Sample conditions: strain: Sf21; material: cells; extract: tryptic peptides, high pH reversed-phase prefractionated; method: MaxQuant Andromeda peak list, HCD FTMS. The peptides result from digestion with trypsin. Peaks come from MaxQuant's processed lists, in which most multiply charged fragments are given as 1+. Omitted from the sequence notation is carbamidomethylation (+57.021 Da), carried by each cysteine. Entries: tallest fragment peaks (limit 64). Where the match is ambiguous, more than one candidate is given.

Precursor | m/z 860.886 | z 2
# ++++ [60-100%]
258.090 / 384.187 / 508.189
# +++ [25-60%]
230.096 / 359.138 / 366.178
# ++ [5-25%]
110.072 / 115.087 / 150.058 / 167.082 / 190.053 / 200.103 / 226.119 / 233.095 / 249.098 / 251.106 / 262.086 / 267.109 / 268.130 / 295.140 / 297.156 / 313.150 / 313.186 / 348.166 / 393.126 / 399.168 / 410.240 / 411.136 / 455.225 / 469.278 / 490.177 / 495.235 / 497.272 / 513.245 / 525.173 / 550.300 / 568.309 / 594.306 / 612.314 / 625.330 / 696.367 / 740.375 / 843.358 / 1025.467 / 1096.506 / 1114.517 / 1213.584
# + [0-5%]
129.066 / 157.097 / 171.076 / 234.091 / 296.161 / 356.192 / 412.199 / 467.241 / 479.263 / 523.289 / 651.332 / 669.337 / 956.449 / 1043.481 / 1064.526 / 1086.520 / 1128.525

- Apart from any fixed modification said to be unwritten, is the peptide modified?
  No, nothing to report.

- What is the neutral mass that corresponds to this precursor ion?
  Taking the proton mass 1.00728 off the m/z and then multiplying by 2 gives 1719.757 Da.

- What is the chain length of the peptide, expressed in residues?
  The peptide is 16 residues long.

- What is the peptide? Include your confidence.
    EHVFVGATDSAVPCTM	secure, 99%

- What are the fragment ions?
  150.058,y1
251.106,y2
411.136,y3
508.189,y4
267.109,b2
366.178,b3
513.245,b4
612.314,b5
669.337,b6
740.375,b7
956.449,b9
1043.481,b10
1114.517,b11
1213.584,b12
233.095,y2-H2O
393.126,y3-H2O
490.177,y4-H2O
249.098,b2-H2O
348.166,b3-H2O
495.235,b4-H2O
594.306,b5-H2O
1025.467,b10-H2O
1096.506,b11-H2O
1086.520,a11
359.138,int. PCT
110.072,imm H

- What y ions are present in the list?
  y1, y2, y3 and y4.

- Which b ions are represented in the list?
  b2, b3, b4, b5, b6, b7, b9, b10, b11 and b12.

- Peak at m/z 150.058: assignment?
  Assignment for m/z 150.058: y1, i.e. the last residue (M), charge 1+.

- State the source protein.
  Glutaminyl-peptide cyclotransferase (LOC118264153, A0A9R0CXC6, Spodoptera frugiperda), residues 136 to 151.